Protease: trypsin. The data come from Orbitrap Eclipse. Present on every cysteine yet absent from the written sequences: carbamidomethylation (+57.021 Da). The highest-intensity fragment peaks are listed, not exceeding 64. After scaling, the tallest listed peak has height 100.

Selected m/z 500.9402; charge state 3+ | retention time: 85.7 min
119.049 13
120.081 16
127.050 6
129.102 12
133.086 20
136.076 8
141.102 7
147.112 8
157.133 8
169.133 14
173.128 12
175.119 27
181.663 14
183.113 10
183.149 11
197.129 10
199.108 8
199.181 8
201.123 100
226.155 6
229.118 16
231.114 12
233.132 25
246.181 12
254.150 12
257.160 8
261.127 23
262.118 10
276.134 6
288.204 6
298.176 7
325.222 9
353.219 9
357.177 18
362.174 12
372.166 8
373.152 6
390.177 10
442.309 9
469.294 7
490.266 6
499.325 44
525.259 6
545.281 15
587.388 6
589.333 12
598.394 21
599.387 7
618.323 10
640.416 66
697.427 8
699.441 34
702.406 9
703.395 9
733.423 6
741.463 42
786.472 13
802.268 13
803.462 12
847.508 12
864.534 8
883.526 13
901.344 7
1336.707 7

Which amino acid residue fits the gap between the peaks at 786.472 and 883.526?
The spacing comes out at 97.054. That corresponds to proline (P), residue mass 97.053.

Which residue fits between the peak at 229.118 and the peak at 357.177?
The distance between the peaks is 128.059, which fits the residue mass of glutamine (Q), 128.059.

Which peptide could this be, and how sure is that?
1) DLQFNPSTVGPVVK 0.99

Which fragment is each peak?
  120.081 F immonium
  129.102 y1-H2O+
  147.112 y1+
  173.128 y3++
  201.123 a2+
  229.118 b2+
  246.181 y2+
  254.150 internal VGP
  353.219 internal VGPV
  357.177 b3+
  390.177 internal QFN
  499.325 y5+
  598.394 y6+
  699.441 y7+
  786.472 y8+
  883.526 y9+

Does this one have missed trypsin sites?
Count: 0.

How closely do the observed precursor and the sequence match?
The mass error is +0.3 ppm, as the calculated m/z is 500.9401.